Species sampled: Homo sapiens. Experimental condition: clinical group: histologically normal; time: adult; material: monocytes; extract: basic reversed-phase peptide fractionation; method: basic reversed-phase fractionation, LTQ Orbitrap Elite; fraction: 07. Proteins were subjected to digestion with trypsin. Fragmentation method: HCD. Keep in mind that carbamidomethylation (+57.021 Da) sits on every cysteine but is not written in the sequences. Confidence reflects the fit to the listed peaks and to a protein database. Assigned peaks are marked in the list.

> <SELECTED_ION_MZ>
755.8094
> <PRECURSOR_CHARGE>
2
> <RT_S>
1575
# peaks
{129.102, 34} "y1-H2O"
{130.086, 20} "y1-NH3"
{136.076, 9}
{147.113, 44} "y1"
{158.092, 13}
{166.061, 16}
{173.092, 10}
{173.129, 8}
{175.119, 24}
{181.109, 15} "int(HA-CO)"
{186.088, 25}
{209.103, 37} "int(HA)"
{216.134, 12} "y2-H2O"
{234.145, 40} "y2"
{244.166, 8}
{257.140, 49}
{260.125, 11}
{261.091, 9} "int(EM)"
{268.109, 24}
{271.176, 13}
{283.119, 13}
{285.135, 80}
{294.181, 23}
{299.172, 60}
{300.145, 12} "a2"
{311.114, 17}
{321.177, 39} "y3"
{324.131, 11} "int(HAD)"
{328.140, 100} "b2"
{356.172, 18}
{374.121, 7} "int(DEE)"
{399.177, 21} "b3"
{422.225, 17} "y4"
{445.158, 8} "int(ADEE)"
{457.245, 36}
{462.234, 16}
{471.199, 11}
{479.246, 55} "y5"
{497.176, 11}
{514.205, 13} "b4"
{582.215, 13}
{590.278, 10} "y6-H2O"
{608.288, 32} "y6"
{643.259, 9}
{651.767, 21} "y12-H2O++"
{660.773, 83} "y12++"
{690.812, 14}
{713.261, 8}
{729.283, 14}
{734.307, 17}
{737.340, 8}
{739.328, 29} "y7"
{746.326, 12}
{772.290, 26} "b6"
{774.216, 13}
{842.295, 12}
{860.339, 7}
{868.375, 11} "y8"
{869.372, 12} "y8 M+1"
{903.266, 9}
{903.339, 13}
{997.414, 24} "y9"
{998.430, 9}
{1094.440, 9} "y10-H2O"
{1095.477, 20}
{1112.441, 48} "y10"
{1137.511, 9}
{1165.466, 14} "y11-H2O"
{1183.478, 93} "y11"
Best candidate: (carb)-FHADEEMEGTSSK
Est. probability: 99%
Also possible: none found
Mass error: +0.0 ppm
Bonds covered: 12 of 12
From protein: Phosphatidylinositol 3,4,5-trisphosphate-dependent Rac exchanger 1 protein (PREX1, Q8TCU6)
Protein positions: 595-607